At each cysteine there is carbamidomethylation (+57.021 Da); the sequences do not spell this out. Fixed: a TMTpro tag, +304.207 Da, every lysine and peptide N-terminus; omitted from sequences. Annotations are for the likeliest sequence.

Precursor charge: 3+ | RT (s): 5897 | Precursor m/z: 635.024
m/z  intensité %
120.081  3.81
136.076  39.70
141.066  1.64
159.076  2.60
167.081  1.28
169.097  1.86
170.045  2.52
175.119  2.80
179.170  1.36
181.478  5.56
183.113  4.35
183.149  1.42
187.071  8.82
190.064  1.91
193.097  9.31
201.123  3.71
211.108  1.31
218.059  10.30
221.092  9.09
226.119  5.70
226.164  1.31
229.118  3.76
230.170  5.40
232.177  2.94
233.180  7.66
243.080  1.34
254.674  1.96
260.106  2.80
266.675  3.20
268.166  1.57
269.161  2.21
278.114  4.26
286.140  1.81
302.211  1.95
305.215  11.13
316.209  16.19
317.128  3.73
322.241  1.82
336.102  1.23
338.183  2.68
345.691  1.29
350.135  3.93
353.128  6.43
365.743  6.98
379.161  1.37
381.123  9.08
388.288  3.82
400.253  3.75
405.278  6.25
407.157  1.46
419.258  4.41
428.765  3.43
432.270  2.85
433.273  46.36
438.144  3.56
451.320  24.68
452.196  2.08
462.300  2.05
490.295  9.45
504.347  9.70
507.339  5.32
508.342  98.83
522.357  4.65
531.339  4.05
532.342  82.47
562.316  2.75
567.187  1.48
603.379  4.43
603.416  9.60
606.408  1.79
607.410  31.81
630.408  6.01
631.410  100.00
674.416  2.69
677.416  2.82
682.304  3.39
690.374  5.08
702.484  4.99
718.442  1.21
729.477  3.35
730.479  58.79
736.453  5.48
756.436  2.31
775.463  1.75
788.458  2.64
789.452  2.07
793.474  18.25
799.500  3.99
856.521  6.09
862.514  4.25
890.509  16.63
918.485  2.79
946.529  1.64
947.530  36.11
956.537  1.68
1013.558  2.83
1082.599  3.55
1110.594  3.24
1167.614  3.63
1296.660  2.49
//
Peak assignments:
y1 +K 451.320
y1^2 226.164
y2 +G 508.342
y2^2 254.674
y3 +V 607.410
y4 +E 736.453
y5 +G 793.474
y6 +Y 956.537
y7 +G 1013.558
b1 +Q 433.273
b2 +V 532.342
b3 +V 631.410
b4 +V 730.479
b5 +C 890.509
b6 +G 947.530
b7 +Y 1110.594
b8 +G 1167.614
b9 +E 1296.660
y4-18 718.442
y5-18 775.463
a1 405.278
a2 504.347
a3 603.416
a4 702.484
a5 862.514
a7 1082.599
int GE-28 159.076
int GE 187.071
int CG-28 190.064
int GY-28 193.097
int EV-28 201.123
int EV-18 211.108
int CG 218.059
int GY 221.092
int EV 229.118
int VC 260.106
int GYG 278.114
int GEV 286.140
int VCG 317.128
int YGE 350.135
int CGY 381.123
int GYGE 407.157
int CGYG 438.144
Imm-Y 136.076
cleaved tag 305.215
Interpretation: QVVVCGYGEVGK, very strong
Modifications: only the fixed ones; Theoretical neutral mass: 1902.0530 Da; Intensity explained: 78%; Cleavages seen: 11 of 11; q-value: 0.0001; Measured neutral mass: 1902.050 Da

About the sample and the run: Organisms in this study: Homo sapiens and Mus musculus. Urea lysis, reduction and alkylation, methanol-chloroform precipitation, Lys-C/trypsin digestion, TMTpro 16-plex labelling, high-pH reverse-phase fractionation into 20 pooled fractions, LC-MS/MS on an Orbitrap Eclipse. Sample details: run type: fraction series; material: hippocampus; tmt channels: wild type and Crbn knockout mice (4 each); fraction: 14. Proteins were proteolysed with trypsin. Acquisition: HCD on Orbitrap Eclipse.